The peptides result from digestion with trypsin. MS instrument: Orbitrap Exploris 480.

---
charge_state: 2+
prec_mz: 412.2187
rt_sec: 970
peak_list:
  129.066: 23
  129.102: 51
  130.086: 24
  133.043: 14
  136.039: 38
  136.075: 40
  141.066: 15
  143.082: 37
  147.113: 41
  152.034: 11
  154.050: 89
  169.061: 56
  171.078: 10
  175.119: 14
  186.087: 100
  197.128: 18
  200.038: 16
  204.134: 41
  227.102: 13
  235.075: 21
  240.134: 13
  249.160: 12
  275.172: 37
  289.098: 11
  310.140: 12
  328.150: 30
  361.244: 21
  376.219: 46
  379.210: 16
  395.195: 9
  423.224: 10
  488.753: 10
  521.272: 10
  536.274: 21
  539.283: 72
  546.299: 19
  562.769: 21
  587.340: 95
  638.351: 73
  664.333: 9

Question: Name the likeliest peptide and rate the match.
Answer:
* GQVYTAGK (prob. 99%)

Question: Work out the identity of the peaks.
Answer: 129.066 int. AG, 129.102 y1-H2O, 130.086 y1-NH3, 136.075 Imm-Y, 147.113 y1, 169.061 b2-NH3, 186.087 b2, 204.134 y2, 275.172 y3, 376.219 y4, 521.272 y5-H2O, 539.283 y5, 638.351 y6

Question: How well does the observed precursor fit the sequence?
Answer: The mass error is -0.9 ppm, as the calculated m/z is 412.2191.

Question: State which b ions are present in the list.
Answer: b2.

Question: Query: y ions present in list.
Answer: y1, y2, y3, y4, y5 and y6.

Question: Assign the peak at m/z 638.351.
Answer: The ion observed at m/z 638.351 is y6. It represents the last 6 residues (VYTAGK), charge 1+.